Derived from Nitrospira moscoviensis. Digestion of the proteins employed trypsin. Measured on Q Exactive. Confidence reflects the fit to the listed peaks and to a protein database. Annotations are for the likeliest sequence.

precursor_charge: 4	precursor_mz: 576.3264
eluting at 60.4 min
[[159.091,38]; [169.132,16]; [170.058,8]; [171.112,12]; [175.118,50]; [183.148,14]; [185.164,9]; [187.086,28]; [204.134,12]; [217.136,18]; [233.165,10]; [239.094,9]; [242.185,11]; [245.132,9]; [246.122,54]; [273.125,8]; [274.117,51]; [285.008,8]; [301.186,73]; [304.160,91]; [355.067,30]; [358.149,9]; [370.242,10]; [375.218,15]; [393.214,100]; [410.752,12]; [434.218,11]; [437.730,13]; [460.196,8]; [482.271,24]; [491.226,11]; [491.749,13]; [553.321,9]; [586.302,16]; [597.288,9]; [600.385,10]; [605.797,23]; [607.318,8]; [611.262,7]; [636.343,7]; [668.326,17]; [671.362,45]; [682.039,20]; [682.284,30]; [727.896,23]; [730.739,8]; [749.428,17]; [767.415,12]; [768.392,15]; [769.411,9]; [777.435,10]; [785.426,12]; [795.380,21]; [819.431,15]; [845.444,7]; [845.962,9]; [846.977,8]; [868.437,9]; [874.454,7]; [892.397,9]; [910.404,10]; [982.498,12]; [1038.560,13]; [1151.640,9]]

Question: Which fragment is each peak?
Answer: 175.118 (y1), 233.165 (b4-18^2), 242.185 (b2), 304.160 (y2), 370.242 (b3), 375.218 (b6^2), 393.214 (y6^2), 482.271 (int(DPIR)), 491.749 (y8-17^2), 586.302 (y10^2), 607.318 (y16^3), 671.362 (y12^2), 727.896 (y13^2), 749.428 (b6), 767.415 (y6-18), 768.392 (y6-17), 777.435 (y14^2), 785.426 (y6), 845.962 (y15^2), 982.498 (y8-17), 1151.640 (precursor^2)

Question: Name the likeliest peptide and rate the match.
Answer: LKQLEHVIGLTAVDPIRDER 0.99

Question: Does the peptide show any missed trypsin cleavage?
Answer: 2 found, after K2 and R17.

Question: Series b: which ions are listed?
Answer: b2, b3 and b6.